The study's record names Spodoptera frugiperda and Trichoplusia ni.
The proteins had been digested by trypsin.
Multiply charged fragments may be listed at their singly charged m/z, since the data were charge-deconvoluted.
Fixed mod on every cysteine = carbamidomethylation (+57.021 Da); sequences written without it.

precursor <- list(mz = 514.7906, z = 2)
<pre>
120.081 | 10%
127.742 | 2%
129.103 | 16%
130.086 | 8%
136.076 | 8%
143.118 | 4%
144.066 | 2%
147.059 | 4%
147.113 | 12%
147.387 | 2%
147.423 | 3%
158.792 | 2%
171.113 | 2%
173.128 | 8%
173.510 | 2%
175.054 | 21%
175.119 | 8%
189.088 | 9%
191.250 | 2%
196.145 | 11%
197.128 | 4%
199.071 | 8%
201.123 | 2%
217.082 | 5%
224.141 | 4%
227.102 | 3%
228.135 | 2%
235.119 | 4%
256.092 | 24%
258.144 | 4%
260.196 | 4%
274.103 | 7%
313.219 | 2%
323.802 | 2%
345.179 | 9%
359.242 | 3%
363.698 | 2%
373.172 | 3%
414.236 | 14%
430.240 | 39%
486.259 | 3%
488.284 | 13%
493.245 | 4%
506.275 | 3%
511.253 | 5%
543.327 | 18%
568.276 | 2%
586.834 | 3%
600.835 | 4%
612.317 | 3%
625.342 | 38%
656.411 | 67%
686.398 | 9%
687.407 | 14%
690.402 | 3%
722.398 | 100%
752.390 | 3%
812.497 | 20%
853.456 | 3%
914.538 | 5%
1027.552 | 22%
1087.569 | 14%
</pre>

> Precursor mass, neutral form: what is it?
That works out to 1027.567 Da: (m/z − 1.00728) × 2.

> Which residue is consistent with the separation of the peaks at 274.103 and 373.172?
They sit 99.069 apart, and that matches valine (V) (residue mass 99.068).

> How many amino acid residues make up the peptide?
Residues: 10.

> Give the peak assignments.
175.119 y1 +R
430.240 y4 +PSA
543.327 y5 +L
656.411 y6 +L
812.497 y8 +GV
217.082 b2 +DT
274.103 b3 +G
373.172 b4 +V
486.259 b5 +L
199.071 b2-H2O
256.092 b3-H2O
189.088 a2
345.179 a4
506.275 precursor-NH3++
258.144 TGV internal

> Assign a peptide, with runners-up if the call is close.
DTGVLLPSAR
Confidence: 99%
Close rivals: none